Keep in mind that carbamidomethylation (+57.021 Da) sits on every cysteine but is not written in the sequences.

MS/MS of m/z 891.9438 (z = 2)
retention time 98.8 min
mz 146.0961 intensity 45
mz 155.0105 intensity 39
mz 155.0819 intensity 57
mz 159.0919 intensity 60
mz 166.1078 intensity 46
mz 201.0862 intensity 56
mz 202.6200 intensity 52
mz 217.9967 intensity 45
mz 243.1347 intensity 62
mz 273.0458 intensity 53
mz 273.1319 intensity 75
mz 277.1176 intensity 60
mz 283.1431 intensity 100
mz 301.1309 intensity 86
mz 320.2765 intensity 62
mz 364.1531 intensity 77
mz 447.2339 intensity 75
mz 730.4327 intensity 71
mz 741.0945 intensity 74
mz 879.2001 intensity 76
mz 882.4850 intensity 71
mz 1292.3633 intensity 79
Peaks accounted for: 447.2339 [y3 +NWK] | 201.0862 [b2 +AE] | 364.1531 [b3 +Y] | 159.0919 [Imm-W]
Candidates:
1) AEYFEAIWNVINWK (confidence 0.60)

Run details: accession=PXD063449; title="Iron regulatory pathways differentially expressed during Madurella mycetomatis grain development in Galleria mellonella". Sample source (organism): Madurella mycetomatis. Digestion was done with trypsin. Spectra were recorded on Q Exactive using HCD fragmentation.